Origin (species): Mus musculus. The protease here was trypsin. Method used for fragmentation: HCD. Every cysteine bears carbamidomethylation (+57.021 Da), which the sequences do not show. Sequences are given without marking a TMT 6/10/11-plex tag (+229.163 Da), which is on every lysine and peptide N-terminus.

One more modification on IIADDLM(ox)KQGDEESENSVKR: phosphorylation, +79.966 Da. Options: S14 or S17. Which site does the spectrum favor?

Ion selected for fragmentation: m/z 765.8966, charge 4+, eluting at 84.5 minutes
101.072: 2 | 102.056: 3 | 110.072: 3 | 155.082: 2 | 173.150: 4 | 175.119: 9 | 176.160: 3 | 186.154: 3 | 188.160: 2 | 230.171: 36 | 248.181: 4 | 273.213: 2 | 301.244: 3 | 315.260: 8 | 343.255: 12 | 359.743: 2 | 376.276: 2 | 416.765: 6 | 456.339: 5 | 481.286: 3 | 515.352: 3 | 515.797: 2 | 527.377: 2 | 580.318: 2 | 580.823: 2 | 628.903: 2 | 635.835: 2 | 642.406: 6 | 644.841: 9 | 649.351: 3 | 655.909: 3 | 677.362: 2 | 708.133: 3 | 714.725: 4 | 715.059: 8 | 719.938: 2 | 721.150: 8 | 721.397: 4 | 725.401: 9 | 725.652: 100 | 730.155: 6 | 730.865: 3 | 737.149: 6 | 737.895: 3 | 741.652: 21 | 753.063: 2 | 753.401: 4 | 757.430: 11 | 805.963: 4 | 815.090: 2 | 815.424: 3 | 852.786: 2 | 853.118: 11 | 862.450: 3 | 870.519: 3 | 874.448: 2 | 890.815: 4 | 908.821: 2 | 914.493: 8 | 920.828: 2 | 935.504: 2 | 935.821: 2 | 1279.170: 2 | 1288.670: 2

Result: site S14, IIADDLM(ox)KQGDEES(ph)ENSVKR. The site that agrees with y4++ at 359.743, y5++ at 416.765 and y6++ at 481.286 is S14 and not S17.

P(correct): 0.98
Assigned peaks: 101.072: Q immonium | 102.056: E immonium | 175.119: y1 | 230.171: intact tag | 315.260: a1 | 343.255: b1 | 359.743: y4++ | 416.765: y5++ | 456.339: b2 | 481.286: y6++ | 515.352: y2-NH3 | 515.797: y7-H3PO4++ | 527.377: b3 | 580.318: y8-H3PO4++ | 580.823: y8-H3PO4++ isotope | 642.406: b4 | 644.841: y9-H3PO4++ | 730.865: y11-H3PO4++ | 757.430: b5 | 870.519: b6 | 1288.670: y9-H3PO4